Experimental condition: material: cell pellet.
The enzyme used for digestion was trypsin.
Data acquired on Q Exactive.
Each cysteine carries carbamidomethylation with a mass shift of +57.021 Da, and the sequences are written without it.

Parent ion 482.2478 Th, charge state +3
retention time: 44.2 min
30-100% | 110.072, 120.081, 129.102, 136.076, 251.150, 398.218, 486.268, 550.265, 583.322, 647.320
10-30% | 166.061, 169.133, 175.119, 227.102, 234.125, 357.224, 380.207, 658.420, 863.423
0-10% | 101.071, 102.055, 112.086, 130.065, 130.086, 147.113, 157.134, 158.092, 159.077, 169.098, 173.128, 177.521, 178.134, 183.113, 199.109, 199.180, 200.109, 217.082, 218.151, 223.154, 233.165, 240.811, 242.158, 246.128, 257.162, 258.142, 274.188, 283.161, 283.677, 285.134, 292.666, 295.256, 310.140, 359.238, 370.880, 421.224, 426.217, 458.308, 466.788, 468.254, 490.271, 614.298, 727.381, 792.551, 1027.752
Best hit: LHFLTDAPEM(+15.99)VR (very strong, 99%)
Mods: oxidation on M10 | Elemental formula: C64H101N17O19S | Monoisotopic mass: 1443.7180 Da | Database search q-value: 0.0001 | Observed mass: 1443.722 Da | Residues the ladder does not order: L1-H2, L4-D6
Identified fragments: 175.119 y1, 274.188 y2, 421.224 y3, 550.265 y4, 647.320 y5, 251.150 b2, 398.218 b3, 727.381 b6, 158.092 y1-NH3, 257.162 y2-NH3, 357.224 y3-CH4SO, 486.268 y4-CH4SO, 583.322 y5-CH4SO, 380.207 b3-H2O, 223.154 a2, 169.098 internal AP, 199.109 internal PE-CO, 217.082 internal TD, 227.102 internal PE, 285.134 internal HF, 102.055 imm E, 110.072 imm H, 112.086 imm R-NH3, 120.081 imm F